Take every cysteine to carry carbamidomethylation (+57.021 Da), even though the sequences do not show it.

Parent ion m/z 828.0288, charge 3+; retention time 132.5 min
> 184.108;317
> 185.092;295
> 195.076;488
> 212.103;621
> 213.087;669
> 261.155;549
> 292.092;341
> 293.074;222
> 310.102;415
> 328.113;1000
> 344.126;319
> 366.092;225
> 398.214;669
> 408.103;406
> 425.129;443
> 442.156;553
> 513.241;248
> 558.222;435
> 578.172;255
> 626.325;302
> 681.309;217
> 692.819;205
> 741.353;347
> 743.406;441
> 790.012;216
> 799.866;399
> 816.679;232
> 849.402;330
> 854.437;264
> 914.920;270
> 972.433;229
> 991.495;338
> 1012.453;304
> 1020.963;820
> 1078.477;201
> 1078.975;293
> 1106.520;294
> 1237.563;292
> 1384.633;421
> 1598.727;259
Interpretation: NPDDPDMVDVFMDHLDIDHNK, 99%
Modifications: none; Matched intensity: 85%; Bonds covered: 18 of 20; Source protein: Filaggrin (FLG, P20930); Residues: 47-67; Neutral mass: 2481.065 Da
Peak labels: 184.11 is a2 | 185.09 is PD-28 internal | 195.08 is b2-17 | 212.10 is b2 | 213.09 is PD internal | 261.16 is y2 | 310.10 is b3-17 | 328.11 is PDD internal | 344.13 is PDM internal | 398.21 is y3 | 425.13 is b4-17 | 442.16 is b4 | 513.24 is y4 | 558.22 is PDMVD internal | 626.33 is y5 | 692.82 is y11^2+ | 741.35 is y6 | 790.01 is y20^3+ | 799.87 is y13^2+ | 849.40 is y14^2+ | 854.44 is y7 | 914.92 is y15^2+ | 972.43 is y16^2+ | 991.50 is y8 | 1012.45 is y17-17^2+ | 1020.96 is y17^2+ | 1078.48 is y18^2+ | 1078.98 is y18^2+ 13C | 1106.52 is y9 | 1237.56 is y10 | 1384.63 is y11 | 1598.73 is y13

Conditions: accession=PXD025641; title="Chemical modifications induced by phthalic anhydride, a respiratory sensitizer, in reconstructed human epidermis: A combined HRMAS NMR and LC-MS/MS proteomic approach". The biological source of the sample is Homo sapiens. Recorded for this sample: material: reconstructed human epidermis. Digestion was done with trypsin. Recorded on Q Exactive HF.